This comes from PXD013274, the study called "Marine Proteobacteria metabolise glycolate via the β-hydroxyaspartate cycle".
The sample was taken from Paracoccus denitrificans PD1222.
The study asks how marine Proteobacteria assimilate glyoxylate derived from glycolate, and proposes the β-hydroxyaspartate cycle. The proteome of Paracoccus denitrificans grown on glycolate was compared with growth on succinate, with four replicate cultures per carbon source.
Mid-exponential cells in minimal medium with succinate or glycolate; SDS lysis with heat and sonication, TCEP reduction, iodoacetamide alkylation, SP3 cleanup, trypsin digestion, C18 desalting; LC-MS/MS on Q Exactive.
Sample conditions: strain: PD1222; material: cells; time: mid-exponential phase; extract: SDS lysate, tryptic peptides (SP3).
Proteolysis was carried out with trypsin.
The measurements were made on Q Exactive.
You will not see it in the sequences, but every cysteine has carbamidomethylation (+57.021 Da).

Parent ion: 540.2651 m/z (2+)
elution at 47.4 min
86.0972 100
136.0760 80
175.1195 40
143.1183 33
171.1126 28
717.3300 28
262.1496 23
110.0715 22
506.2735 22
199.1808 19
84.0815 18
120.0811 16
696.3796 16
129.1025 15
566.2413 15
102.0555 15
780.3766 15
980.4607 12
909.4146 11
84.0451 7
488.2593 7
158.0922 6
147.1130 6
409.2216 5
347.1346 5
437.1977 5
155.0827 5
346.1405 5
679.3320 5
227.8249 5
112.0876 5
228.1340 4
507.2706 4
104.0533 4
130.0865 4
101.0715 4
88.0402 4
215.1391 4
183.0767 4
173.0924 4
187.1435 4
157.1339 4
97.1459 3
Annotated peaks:
imm E-H2O	84.0451
imm L/I	86.0972
imm E	102.0555
imm M	104.0533
imm R-NH3	112.0876
a2	143.1183
y1-NH3	158.0922
b2	171.1126
y1	175.1195
int. TL-CO	187.1435
int. TL	215.1391
y3	437.1977
y4	566.2413
y5	679.3320
y6	780.3766
y7	909.4146
y8	980.4607
Call: VAETLEMMR (confidence 0.99)
Modifications: none | Formula: C44H78N12O15S2 | Precursor mass error: +0.5 ppm | Intensity explained: 48% | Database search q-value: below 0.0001 | Protein: Spermidine/putrescine import ATP-binding protein PotA (potA, A1BAX0) | Location: 143-151 | Species: Paracoccus denitrificans | Neutral mass: 1078.516 Da | Order not fixed by the main ion series: none